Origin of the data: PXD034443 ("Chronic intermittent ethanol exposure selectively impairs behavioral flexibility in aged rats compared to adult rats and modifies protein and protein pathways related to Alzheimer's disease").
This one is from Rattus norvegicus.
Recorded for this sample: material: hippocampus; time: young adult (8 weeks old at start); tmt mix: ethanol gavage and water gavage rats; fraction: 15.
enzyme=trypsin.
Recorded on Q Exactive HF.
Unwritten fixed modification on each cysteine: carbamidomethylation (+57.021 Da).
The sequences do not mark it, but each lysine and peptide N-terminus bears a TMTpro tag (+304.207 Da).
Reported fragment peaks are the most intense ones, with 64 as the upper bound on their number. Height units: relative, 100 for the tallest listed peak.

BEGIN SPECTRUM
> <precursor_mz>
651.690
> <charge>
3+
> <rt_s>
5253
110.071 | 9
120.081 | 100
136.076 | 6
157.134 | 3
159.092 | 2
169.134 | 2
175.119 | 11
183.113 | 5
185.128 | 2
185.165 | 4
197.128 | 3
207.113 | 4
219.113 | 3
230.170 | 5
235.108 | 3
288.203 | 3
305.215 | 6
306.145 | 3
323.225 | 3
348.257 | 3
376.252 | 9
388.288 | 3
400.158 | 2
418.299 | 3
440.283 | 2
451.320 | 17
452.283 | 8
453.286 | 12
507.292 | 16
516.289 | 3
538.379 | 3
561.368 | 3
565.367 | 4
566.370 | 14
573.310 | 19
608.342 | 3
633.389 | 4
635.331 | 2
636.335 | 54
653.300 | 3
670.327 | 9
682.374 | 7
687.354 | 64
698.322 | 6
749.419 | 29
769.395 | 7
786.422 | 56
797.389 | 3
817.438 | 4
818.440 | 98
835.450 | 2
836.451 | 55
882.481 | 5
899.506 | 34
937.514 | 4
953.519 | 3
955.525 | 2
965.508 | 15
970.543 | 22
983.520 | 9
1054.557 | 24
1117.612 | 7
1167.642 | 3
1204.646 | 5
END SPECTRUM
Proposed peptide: AMELSFALVNGNNIR 0.99
Mods: only the fixed ones; Theoretical neutral mass: 1952.0474 Da; Share of listed intensity explained: 83%; Bonds covered: 13 of 14; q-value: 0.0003; Protein: AP-1 complex subunit gamma (Ap1g1, A0A8I5Y697); Residues: 393-407; Taxon: Rattus norvegicus; Order not shown by the fragments: none
Explained peaks:
ion	m/z
immonium F	120.081
int. AL-CO	157.134
y1	175.119
int. AL	185.128
int. SF-CO	207.113
int. FA	219.113
int. SF	235.108
y2	288.203
intact tag	305.215
int. SFA	306.145
a1	348.257
b1	376.252
int. NGNN	400.158
b2	507.292
y4	516.289
y5	573.310
a3	608.342
b3	636.335
y6-NH3	670.327
y6	687.354
b4	749.419
y7-NH3	769.395
y7	786.422
b5-H2O	818.440
b5	836.451
y8-NH3	882.481
y8	899.506
y9-NH3	953.519
a6	955.525
b6-H2O	965.508
y9	970.543
b6	983.520
b7	1054.557
y10	1117.612
b8	1167.642
y11	1204.646